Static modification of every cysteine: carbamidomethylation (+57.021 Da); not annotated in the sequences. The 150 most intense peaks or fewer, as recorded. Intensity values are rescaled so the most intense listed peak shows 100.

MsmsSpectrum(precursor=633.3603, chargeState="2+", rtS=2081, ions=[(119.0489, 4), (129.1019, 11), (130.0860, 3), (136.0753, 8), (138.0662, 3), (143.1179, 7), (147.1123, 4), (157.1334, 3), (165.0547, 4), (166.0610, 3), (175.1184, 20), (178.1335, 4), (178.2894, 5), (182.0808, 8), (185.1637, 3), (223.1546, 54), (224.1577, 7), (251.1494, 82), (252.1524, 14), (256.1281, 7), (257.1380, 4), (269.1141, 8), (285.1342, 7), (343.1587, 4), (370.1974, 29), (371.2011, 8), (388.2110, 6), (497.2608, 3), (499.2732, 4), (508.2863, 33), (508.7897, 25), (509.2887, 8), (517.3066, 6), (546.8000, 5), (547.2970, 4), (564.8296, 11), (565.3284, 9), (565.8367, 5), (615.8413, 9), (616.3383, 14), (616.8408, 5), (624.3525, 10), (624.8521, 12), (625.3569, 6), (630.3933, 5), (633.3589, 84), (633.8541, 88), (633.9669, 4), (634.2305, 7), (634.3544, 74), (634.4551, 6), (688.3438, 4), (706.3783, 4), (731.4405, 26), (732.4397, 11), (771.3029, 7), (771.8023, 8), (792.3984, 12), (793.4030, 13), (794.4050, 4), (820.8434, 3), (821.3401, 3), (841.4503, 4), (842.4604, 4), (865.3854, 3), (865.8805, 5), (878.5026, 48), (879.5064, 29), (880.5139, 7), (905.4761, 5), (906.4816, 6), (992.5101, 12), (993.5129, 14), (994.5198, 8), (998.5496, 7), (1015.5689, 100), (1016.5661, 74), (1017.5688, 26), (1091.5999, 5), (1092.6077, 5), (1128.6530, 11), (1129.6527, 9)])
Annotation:
- 175.1184: y1
- 517.3066: y4
- 630.3933: y5
- 731.4405: y6
- 878.5026: y7
- 1015.5689: y8
- 508.2863: y8^2
- 1128.6530: y9
- 564.8296: y9^2
- 251.1494: b2
- 388.2110: b3
- 1091.5999: b9
- 998.5496: y8-NH3
- 370.1974: b3-H2O
- 223.1546: a2
- 624.3525: precursor-H2O^2
- 624.8521: precursor-NH3^2
- 633.3589: precursor^2
- 257.1380: int. HF-CO
- 285.1342: int. HF
- 224.1577: a2 iso1
- 252.1524: b2 iso1
- 371.2011: b3-H2O iso1
- 508.7897: y8^2 iso1
- 509.2887: y8^2 iso2
- 565.3284: y9^2 iso1
- 625.3569: precursor-NH3^2 iso1
- 732.4397: y6 iso1
- 879.5064: y7 iso1
- 880.5139: y7 iso2
- 1016.5661: y8 iso1
- 1017.5688: y8 iso2
- 1092.6077: b9 iso1
- 1129.6527: y9 iso1
Candidate sequences:
1) HLHFTLVKDR, probability 99%
Mods: none; Elemental formula: C58H92N18O14; Matched intensity: 65%; Cleavages seen: 7 of 9; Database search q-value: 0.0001; Residues the ladder does not order: V7-D9

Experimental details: Taxonomy: Mus musculus. The sample: material: tibialis anterior muscle (pooled); extract: diGly (K-ε-GG) ubiquitin remnant peptide enrichment. Enzyme used for proteolysis: trypsin. Data were collected with HCD fragmentation on Orbitrap Fusion Lumos.